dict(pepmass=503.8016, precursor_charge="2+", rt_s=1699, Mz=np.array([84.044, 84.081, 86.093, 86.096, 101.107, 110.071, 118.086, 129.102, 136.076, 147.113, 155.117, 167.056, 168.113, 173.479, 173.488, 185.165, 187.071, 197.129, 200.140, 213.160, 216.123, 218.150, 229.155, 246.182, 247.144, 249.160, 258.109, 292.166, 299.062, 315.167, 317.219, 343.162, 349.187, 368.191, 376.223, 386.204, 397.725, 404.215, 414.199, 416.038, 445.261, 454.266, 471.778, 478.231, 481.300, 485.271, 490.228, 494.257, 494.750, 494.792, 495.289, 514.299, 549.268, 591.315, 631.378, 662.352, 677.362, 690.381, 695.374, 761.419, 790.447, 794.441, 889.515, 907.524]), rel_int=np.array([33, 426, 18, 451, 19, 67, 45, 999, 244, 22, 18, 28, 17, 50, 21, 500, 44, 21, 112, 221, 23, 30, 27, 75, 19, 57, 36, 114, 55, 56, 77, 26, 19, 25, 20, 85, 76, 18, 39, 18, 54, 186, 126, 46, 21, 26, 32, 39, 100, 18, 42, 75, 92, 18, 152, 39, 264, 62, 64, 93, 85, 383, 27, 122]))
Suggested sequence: VLYKGEAKV, confident
Modified residues: none
Calculated mass: 1005.5859 Da
Protein match: Synaptobrevin homolog YKT6 (YKT6, O15498)
Location: 8-16
Taxon: Homo sapiens
Explained peaks:
118.086 → y1 +V
246.182 → y2 +K
317.219 → y3 +A
631.378 → y6 +KGE
794.441 → y7 +Y
397.725 → y7++
907.524 → y8 +L
454.266 → y8++
213.160 → b2 +VL
376.223 → b3 +Y
690.381 → b6 +KGE
761.419 → b7 +A
889.515 → b8 +K
445.261 → b8++
229.155 → y2-NH3
485.271 → y5-H2O
185.165 → a2
494.792 → p-H2O++
495.289 → p-NH3++
187.071 → GE internal
200.140 → AK internal
258.109 → GEA internal
292.166 → YK internal
315.167 → KGE internal
349.187 → YKG internal
386.204 → KGEA internal
478.231 → YKGE internal
84.044 → immonium E-H2O
84.081 → immonium K-NH3
86.096 → immonium L/I
101.107 → immonium K
136.076 → immonium Y

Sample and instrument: The specimen is from Homo sapiens. HLA-I complexes from SK-N-MC/HLA-A*02:01 cells were immunoprecipitated (bb7.2 then w6/32) and acid-eluted. Peptides were fractionated on monolithic C18 RP-HPLC into pools, then analysed label-free on an Orbitrap Fusion. The sample: run type: fraction series; strain: SK-N-MC expressing HLA-A*02:01; material: cells; health: Ewing sarcoma; treatment: interferon gamma; dose: 100 IU/mL; time: 24 h; extract: HLA class I peptides (bb7.2 immunoprecipitation); fraction: 2. Take into account that no protease digestion was applied to these peptides. MS/MS on Orbitrap Fusion, fragmentation by HCD.